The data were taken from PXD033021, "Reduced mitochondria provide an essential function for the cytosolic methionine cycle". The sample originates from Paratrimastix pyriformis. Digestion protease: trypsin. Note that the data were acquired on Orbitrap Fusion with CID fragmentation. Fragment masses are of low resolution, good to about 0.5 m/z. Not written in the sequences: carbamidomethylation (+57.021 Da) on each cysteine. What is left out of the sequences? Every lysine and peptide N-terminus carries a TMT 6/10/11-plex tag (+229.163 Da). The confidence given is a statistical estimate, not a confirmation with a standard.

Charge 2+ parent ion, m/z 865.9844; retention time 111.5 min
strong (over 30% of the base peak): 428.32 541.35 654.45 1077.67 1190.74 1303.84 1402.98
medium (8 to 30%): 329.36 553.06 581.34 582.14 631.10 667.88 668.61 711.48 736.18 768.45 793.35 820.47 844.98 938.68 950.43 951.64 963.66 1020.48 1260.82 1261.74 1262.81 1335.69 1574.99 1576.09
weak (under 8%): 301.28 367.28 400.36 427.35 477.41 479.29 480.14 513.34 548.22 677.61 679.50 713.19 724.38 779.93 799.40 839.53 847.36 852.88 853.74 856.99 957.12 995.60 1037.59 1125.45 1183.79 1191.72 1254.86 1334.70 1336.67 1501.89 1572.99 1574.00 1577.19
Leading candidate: VVIIGGVAGGMACAAR
Probability correct: 0.99
Chemical formula: C71[13C]4H132N21[15N]O20S2; Monoisotopic mass: 1729.9534 Da; Mass error: +0.5 ppm; Matched intensity: 66%; Backbone bonds with an ion: 11 of 15; Protein match: Coenzyme A disulfide reductase (PAPYR_10563, A0ABQ8U5N0); Position in protein: 8-23; Taxon: Paratrimastix pyriformis; Order not shown by the fragments: V7-A8, C13-R16
Peaks accounted for:
y(4)	477.41
y(5)	548.22
y(6)	679.50
y(7)	736.18
y(8)	793.35
y(11)	1020.48
y(12)	1077.67
y(13)	1190.74
y(14)	1303.84
y(15)	1402.98
b(1)	329.36
b(2)	428.32
b(3)	541.35
b(4)	654.45
b(5)	711.48
b(6)	768.45
b(8)	938.68
b(9)	995.60
b(11)	1183.79
b(12)	1254.86
y(9)-NH3	847.36
a(1)	301.28
a(2)	400.36
a(3)	513.34
a(7)	839.53
parent-H2O 2+	856.99
y(13) iso1	1191.72